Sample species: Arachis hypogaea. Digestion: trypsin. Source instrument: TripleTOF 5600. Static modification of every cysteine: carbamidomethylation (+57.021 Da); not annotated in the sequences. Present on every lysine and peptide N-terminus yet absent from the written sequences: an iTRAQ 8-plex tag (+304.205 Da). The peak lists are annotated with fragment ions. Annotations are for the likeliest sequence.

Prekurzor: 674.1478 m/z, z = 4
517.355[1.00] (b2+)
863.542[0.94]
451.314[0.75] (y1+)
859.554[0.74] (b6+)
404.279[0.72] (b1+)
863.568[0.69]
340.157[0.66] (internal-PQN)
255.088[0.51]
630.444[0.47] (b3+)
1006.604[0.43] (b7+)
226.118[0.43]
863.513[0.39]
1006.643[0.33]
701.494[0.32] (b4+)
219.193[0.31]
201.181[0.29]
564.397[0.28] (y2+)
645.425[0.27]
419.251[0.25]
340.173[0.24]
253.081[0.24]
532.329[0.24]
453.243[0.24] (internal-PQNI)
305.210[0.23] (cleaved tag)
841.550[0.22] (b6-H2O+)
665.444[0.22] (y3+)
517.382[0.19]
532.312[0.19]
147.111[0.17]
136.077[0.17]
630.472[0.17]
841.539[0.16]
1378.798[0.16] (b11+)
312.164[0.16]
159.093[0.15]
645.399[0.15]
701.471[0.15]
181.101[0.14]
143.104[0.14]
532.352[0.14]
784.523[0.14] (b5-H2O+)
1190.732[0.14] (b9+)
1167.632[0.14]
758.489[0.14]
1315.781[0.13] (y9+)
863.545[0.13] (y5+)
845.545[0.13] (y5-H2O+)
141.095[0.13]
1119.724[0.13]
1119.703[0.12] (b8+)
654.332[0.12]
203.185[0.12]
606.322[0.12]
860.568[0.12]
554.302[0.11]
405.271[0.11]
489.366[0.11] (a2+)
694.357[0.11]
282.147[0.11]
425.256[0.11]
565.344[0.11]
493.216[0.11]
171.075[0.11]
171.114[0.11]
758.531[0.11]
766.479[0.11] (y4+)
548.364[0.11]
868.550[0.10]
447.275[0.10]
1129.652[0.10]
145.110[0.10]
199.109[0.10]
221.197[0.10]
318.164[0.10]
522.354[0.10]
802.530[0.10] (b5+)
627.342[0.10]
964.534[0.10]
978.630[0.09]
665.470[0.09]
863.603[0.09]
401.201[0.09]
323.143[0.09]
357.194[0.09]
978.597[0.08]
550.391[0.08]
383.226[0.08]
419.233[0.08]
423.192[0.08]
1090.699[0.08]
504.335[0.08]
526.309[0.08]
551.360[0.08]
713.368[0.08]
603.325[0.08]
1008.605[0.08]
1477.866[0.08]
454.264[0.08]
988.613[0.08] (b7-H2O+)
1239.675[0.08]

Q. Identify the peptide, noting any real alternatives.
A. VIIATGFIASTPQNIPTTLK
Estimated confidence: 99%
Could also be: n/a

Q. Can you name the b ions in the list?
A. b1, b2, b3, b4, b5, b6, b7, b8, b9 and b11.

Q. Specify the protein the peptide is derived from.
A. ACT domain-containing protein (Ahy_B03g068763, A0A445AAT5), residues 285 to 304 (shared; other genes: 1).